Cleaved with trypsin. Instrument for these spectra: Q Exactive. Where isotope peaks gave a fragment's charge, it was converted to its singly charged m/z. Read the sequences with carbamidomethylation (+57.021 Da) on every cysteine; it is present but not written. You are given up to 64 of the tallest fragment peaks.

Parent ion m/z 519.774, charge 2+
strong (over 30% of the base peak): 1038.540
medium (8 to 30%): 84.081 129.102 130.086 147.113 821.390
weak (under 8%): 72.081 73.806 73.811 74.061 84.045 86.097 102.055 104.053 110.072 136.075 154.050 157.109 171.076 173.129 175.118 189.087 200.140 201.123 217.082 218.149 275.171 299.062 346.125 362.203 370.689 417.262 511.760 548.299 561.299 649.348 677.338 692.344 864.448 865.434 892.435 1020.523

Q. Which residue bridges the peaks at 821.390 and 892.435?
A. The spacing comes out at 71.045. That corresponds to alanine (A), residue mass 71.037.

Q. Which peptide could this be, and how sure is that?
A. RFIMESGAK
ID confidence: 99%

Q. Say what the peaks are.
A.
| m/z | ion |
|---|---|
| 147.11 | y(1) |
| 218.15 | y(2) |
| 275.17 | y(3) |
| 362.20 | y(4) |
| 417.26 | b(3) |
| 548.30 | b(4) |
| 677.34 | b(5) |
| 821.39 | b(7) |
| 892.44 | b(8) |
| 129.10 | y(1)-H2O |
| 130.09 | y(1)-NH3 |
| 200.14 | y(2)-H2O |
| 201.12 | y(2)-NH3 |
| 649.35 | a(5) |
| 1038.54 | precursor |
| 84.05 | E-H2O immonium |
| 84.08 | K-NH3 immonium |
| 86.10 | L/I immonium |
| 102.06 | E immonium |
| 104.05 | M immonium |

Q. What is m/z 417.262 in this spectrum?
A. m/z 417.262 is labelled b(3), which refers to the first 3 residues (RFI), charge 1+.

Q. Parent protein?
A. 40S ribosomal protein S3 (NEMVEDRAFT_v1g158071, A7RFX1), residues 124 to 132.